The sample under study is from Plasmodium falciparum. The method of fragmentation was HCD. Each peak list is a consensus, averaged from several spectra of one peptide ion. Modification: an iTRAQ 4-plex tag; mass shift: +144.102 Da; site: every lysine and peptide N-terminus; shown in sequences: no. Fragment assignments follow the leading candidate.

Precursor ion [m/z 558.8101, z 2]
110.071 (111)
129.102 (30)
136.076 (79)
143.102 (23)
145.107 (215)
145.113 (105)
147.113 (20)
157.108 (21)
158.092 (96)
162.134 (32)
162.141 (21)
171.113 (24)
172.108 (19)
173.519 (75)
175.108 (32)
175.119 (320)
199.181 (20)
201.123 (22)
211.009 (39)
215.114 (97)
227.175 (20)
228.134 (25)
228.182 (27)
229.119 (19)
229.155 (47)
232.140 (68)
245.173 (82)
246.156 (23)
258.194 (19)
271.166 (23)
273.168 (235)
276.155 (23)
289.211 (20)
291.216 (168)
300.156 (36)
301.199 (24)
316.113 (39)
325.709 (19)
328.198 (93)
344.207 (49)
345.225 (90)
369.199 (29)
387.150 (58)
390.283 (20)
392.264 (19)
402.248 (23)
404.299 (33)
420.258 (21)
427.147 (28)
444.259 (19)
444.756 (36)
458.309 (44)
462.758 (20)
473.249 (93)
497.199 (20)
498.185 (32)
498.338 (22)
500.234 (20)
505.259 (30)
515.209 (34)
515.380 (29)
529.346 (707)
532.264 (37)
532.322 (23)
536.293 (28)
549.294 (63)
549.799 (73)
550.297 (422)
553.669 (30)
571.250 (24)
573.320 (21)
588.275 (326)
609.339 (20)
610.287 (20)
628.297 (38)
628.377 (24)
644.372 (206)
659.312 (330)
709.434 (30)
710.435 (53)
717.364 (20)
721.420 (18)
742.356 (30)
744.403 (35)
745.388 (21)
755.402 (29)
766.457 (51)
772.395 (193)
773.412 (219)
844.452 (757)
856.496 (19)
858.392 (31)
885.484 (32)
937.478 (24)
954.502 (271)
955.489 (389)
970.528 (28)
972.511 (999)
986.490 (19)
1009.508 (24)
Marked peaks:
  175.119 y1
  232.140 y2
  345.225 y3
  458.309 y4
  529.346 y5
  644.372 y6
  773.412 y7
  844.452 y8
  273.168 b1
  344.207 b2
  473.249 b3
  588.275 b4
  659.312 b5
  772.395 b6
  885.484 b7
  157.108 y1-H2O
  158.092 y1-NH3
  215.114 y2-NH3
  328.198 y3-NH3
  755.402 y7-H2O
  571.250 b4-NH3
  245.173 a1
  744.403 a6
  549.799 parent-H2O^2+
  550.297 parent-NH3^2+
  171.113 int LG
  199.181 int IL-CO
  227.175 int IL
  300.156 int DAI
  316.113 int AED
  387.150 int AEDA
  145.107 whole tag
Possible peptides:
1) QAEDAILGR	confident, 99%
Molecular formula: C44[13C]3H81N14[15N]O16 | Theoretical neutral mass: 1115.6057 Da | Bonds covered: 8 of 8